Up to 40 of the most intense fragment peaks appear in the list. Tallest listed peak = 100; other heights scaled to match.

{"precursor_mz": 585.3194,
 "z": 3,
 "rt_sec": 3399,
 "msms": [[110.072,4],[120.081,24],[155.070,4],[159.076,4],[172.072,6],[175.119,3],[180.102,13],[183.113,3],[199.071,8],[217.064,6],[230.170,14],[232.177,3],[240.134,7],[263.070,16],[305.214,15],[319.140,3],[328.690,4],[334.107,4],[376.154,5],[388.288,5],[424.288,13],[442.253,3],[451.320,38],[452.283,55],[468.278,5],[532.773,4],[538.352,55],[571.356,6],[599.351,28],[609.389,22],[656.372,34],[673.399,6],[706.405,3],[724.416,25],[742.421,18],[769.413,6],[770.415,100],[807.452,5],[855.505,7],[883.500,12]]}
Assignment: (tmtpro)-FFGNLM(ox)DASK(tmtpro) (high, 99%)
PTMs: a TMTpro tag on the N-terminus, oxidation on M6 and a TMTpro tag on K10 | Chemical formula: C67[13C]14H126N14[15N]4O22S | Monoisotopic mass: 1752.9366 Da | From protein: Phosphoglucomutase-1 (PGM1, P36871) | Position in protein: 361-370 | Taxon: Homo sapiens | Residues whose order the peaks leave open: none
What each peak is:
120.081 imm(F)
159.076 int AS
172.072 int GN
263.070 int M(ox)D
305.214 intact tag
319.140 int FGN
334.107 int M(ox)DA
376.154 int LM(ox)D
424.288 a1
451.320 y1
452.283 b1
538.352 y2
571.356 a2
599.351 b2
609.389 y3
656.372 b3
706.405 y4-H2O
724.416 y4
742.421 a4
770.415 b4
807.452 y5-CH4SO
855.505 a5
883.500 b5

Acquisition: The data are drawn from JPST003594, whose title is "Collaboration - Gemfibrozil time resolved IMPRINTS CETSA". Taxonomy: Homo sapiens. Sample conditions: strain: PC3; fraction: 18. Proteins were proteolysed with trypsin. Run on Q Exactive, fragmented with HCD.